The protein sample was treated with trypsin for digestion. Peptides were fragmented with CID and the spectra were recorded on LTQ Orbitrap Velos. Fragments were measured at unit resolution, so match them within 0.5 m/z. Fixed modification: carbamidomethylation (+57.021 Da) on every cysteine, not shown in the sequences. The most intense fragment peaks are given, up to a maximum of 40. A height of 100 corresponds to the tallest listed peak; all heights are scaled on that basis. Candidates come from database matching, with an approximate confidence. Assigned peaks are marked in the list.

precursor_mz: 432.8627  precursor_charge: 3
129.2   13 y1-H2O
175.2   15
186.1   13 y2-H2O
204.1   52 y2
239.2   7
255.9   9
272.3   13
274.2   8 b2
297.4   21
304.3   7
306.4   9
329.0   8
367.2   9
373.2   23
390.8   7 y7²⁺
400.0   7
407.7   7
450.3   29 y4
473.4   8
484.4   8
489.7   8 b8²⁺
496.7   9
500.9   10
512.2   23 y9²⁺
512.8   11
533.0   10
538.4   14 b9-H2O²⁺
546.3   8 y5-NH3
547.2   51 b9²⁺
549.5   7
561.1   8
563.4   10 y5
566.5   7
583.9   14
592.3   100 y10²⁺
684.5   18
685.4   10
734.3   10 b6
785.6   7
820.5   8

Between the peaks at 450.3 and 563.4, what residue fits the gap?
The match is leucine or isoleucine (L/I): gap 113.1, residue mass 113.1.

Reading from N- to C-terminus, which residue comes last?
Lysine, i.e. K.

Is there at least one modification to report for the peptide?
No, none.

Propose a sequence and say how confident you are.
LCKDCGIMDGK - very high, 99%

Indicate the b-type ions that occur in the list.
b2, b6, b8 and b9.